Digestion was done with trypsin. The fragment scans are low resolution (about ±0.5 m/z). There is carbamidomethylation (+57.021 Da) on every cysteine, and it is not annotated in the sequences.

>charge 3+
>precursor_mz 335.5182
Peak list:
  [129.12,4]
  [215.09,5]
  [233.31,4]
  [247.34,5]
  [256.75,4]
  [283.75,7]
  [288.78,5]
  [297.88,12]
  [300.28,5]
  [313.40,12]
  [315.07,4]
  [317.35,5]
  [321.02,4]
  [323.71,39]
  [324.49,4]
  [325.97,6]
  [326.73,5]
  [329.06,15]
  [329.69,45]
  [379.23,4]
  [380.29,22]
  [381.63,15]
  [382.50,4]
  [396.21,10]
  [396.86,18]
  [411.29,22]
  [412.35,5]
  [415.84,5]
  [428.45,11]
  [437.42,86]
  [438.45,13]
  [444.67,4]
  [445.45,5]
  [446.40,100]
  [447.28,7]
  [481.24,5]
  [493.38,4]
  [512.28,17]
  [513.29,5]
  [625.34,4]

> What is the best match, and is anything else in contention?
- LEHITTYK, 0.99

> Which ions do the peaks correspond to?
129.12 y1-H2O | 215.09 a2 | 247.34 b4(2+) | 256.75 y4(2+) | 297.88 b5(2+) | 313.40 y5(2+) | 329.69 parent-H2O(3+) | 380.29 b3 | 381.63 y6(2+) | 411.29 y3 | 412.35 y3 isotope | 437.42 y7-H2O(2+) | 446.40 y7(2+) | 493.38 b4 | 512.28 y4 | 513.29 y4 isotope | 625.34 y5

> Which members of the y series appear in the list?
y3, y4, y5, y6 and y7.

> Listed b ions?
b3, b4 and b5.

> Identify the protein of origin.
Anoctamin (A0A8W8JE65), residues 447 to 454.

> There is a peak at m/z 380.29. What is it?
m/z 380.29 is b3: the first 3 residues (LEH), charge 1+.